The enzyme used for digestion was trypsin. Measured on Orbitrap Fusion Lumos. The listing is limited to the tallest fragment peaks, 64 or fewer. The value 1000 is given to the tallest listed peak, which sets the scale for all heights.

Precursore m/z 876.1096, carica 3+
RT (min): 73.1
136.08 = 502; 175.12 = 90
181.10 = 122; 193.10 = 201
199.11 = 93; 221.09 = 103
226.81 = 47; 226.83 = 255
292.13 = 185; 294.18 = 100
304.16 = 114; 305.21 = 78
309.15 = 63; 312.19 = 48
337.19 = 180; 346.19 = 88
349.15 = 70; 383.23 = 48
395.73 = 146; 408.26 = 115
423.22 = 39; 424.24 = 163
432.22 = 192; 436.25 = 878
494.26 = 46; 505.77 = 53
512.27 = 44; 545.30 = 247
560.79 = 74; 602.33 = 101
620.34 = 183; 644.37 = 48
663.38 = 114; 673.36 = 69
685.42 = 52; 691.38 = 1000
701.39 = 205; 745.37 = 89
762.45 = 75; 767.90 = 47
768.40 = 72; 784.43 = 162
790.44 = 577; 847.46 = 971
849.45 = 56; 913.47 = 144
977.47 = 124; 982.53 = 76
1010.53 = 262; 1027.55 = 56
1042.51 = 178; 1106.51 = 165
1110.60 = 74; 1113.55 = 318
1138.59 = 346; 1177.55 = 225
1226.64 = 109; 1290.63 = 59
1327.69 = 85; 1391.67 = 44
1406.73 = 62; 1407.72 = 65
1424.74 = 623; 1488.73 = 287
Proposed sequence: (tmtpro)-MPSAVGYQPTLAEEM(ox)GVLQER
ID confidence: 0.99
PTMs: a TMTpro tag on the N-terminus and oxidation on M15
Calculated monoisotopic mass: 2625.3103 Da
Precursor error: -1.3 ppm
Explained intensity: 86%
Bond coverage: 18 of 20
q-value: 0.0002
Measured neutral mass: 2625.307 Da
Residues the ladder does not order: P2-S3, E14-M15
Labelled peaks: Imm-Y = 136.08 | y1 = 175.12 | int. PT-H2O = 181.10 | int. GY-CO = 193.10 | int. PT = 199.11 | int. GY = 221.09 | int. YQ = 292.13 | int. PTL-H2O = 294.18 | y2 = 304.16 | tag ion = 305.21 | int. PTL = 312.19 | int. GYQ = 349.15 | int. PTLA = 383.23 | a1 = 408.26 | y3 = 432.22 | b1 = 436.25 | int. PTLAE = 512.27 | y4 = 545.30 | b3-H2O = 602.33 | b3 = 620.34 | y5 = 644.37 | a4 = 663.38 | b4-H2O = 673.36 | b4 = 691.38 | y6 = 701.39 | a5 = 762.45 | y7-CH4SO = 784.43 | b5 = 790.44 | b6 = 847.46 | y8-CH4SO = 913.47 | y8 = 977.47 | a7 = 982.53 | b7 = 1010.53 | y9-CH4SO = 1042.51 | y9 = 1106.51 | a8 = 1110.60 | y10-CH4SO = 1113.55 | b8 = 1138.59 | y10 = 1177.55 | y11-CH4SO = 1226.64 | y11 = 1290.63 | y12-CH4SO = 1327.69 | y12 = 1391.67 | y13-CH4SO = 1424.74 | y13 = 1488.73